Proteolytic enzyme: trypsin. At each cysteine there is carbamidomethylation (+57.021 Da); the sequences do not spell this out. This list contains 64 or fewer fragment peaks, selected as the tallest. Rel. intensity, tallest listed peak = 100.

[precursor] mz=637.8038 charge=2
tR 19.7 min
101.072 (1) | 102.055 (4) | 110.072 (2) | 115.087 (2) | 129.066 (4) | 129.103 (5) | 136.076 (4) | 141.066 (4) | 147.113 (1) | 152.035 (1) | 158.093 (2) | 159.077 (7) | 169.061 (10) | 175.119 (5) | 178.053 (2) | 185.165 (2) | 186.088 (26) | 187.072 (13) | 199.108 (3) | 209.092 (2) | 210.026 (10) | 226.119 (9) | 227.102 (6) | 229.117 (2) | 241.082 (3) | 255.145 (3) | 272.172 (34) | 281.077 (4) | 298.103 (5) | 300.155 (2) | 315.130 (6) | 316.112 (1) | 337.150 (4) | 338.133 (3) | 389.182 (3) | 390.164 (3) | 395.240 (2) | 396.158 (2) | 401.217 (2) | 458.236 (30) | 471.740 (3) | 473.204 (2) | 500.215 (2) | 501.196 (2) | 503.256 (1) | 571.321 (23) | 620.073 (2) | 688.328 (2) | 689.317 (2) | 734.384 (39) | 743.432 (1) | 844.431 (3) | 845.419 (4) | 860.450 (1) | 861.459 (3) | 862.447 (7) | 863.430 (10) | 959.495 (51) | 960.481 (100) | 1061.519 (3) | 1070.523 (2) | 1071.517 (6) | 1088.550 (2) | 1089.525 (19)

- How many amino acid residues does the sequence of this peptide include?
  It contains 11 residues.

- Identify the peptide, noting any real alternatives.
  {"GEEPQYLGEPR": "confident"}

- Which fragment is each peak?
  101.072 (immonium Q); 102.055 (immonium E); 136.076 (immonium Y); 158.093 (y(1)-NH3); 159.077 (a(2)); 169.061 (b(2)-H2O); 175.119 (y(1)); 187.072 (b(2)); 199.108 (int(EP-CO)); 209.092 (int(EP-H2O)); 226.119 (int(PQ)); 227.102 (int(EP)); 255.145 (y(2)-NH3); 272.172 (y(2)); 298.103 (b(3)-H2O); 300.155 (int(LGE)); 316.112 (b(3)); 389.182 (int(PQY)); 401.217 (y(3)); 458.236 (y(4)); 471.740 (y(8)-NH3^2); 571.321 (y(5)); 688.328 (int(PQYLGE)); 734.384 (y(6)); 844.431 (y(7)-H2O); 845.419 (y(7)-NH3); 862.447 (y(7)); 959.495 (y(8)); 1070.523 (y(9)-H2O); 1071.517 (y(9)-NH3)